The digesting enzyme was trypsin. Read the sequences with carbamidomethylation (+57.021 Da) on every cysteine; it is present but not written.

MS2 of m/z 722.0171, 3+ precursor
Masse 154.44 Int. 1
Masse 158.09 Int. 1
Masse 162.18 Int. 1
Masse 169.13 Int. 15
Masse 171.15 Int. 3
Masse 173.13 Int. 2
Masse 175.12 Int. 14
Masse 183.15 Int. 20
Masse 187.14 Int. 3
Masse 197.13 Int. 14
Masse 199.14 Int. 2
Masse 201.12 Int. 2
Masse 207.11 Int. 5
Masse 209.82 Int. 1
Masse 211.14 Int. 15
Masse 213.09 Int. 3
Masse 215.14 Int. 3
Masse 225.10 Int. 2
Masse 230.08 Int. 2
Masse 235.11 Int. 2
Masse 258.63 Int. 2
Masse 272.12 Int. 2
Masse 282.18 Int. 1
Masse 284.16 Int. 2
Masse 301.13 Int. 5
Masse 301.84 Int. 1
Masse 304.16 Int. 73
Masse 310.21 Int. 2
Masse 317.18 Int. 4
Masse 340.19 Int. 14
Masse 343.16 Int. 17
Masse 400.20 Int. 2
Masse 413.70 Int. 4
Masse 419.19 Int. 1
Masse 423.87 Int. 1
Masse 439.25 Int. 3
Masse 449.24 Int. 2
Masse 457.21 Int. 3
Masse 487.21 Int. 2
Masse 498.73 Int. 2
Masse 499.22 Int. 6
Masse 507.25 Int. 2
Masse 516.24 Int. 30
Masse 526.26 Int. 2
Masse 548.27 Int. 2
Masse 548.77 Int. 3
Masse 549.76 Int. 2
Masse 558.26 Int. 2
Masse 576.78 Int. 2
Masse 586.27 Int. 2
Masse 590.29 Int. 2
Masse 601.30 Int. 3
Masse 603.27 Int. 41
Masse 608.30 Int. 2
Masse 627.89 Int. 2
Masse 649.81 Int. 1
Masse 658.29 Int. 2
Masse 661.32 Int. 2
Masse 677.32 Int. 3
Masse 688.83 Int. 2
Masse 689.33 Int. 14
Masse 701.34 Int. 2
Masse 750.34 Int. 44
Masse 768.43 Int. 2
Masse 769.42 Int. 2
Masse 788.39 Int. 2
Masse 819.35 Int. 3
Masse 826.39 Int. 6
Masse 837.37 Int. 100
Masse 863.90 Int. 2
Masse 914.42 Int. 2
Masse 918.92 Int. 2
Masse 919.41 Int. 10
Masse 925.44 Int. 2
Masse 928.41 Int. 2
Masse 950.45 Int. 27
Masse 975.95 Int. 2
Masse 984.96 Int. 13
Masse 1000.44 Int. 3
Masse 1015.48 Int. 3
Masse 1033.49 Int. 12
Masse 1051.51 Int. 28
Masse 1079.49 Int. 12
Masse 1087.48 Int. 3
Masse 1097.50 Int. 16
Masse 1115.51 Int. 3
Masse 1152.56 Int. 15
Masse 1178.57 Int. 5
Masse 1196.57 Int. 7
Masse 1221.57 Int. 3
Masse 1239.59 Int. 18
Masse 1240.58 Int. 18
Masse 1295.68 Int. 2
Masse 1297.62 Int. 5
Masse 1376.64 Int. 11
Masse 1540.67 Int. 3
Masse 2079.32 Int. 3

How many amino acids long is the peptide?
The peptide has 18 residues.

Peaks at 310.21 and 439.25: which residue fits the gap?
The two peaks differ by 129.04; this matches glutamate (E), residue mass 129.04.

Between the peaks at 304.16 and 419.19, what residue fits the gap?
Here the gap is 115.03, a match for aspartate (D) with its residue mass of 115.03.

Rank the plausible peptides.
VPLEWYHSTTLSFSPDER, secure

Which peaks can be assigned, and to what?
mz,ion
158.09,y1-NH3
169.13,a2
173.13,int LS-CO
175.12,y1
183.15,int PL-CO
187.14,int TL-CO
197.13,b2
201.12,int LS
207.11,int SF-CO
211.14,int PL
213.09,int PD
215.14,int TL
225.10,int HS
235.11,int SF
258.63,y4^2
301.13,int YH
304.16,y2
310.21,b3
340.19,int PLE
419.19,y3
439.25,b4
449.24,int TLSF
487.21,int WYH
499.22,y4-NH3
516.24,y4
526.26,y9^2
548.27,b9-H2O^2
576.78,y10^2
603.27,y5
688.83,y12^2
689.33,int PLEWY
750.34,y6
788.39,b6
819.35,y7-H2O
826.39,int PLEWYH
837.37,y7
918.92,y15-H2O^2
919.41,y15-NH3^2
925.44,b7
950.45,y8
975.95,y16-NH3^2
1033.49,y9-H2O
1051.51,y9
1152.56,y10
1196.57,b10-H2O
1221.57,y11-H2O
1239.59,y11
1376.64,y12